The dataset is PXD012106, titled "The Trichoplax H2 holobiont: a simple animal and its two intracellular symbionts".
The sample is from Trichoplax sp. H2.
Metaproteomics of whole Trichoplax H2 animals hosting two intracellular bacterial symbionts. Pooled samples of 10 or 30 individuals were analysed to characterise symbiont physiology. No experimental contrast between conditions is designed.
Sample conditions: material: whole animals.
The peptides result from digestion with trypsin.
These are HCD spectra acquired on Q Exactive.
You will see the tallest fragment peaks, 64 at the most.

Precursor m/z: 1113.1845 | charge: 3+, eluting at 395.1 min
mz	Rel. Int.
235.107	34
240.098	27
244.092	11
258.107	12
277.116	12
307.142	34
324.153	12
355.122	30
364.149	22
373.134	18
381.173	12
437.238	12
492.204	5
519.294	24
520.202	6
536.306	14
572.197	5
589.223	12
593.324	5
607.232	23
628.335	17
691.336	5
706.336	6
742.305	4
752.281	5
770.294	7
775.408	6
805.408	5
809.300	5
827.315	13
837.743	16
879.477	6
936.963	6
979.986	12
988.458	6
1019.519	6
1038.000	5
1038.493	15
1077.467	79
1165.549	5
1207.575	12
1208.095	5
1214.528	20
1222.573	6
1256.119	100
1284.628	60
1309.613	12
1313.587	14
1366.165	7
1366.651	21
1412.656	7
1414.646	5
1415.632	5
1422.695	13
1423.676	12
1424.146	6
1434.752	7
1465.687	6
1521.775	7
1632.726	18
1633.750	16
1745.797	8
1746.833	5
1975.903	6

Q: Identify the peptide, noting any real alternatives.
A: SFEQDYGPPEIVTELGYVVHPC(cam)EGDLVC(cam)K - almost certain

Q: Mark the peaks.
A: 235.107 is b2 | 240.098 is internal EQ-H2O | 244.092 is internal QD | 258.107 is internal EQ | 277.116 is internal FE | 307.142 is y2 | 324.153 is internal PPE | 355.122 is internal EQD-H2O | 364.149 is b3 | 373.134 is internal EQD | 381.173 is internal GPPE | 437.238 is internal PPEI | 492.204 is b4 | 519.294 is y4 | 520.202 is internal FEQD | 536.306 is internal PPEIV | 589.223 is b5-H2O | 607.232 is b5 | 691.336 is y6 | 742.305 is a6 | 752.281 is b6-H2O | 770.294 is b6 | 809.300 is b7-H2O | 827.315 is b7 | 988.458 is y17++ | 1038.000 is y18++ | 1077.467 is y9 | 1207.575 is y21++ | 1214.528 is y10 | 1256.119 is y22++ | 1284.628 is y23++ | 1313.587 is y11 | 1366.165 is y24++ | 1412.656 is y12 | 1414.646 is y25-H2O++ | 1423.676 is y25++ | 1632.726 is y14 | 1745.797 is b16-NH3 | 1975.903 is y17

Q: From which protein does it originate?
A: H/ACA ribonucleoprotein complex subunit (TRIADDRAFT_55741, B3RVQ8, Trichoplax adhaerens), residues 42 to 70.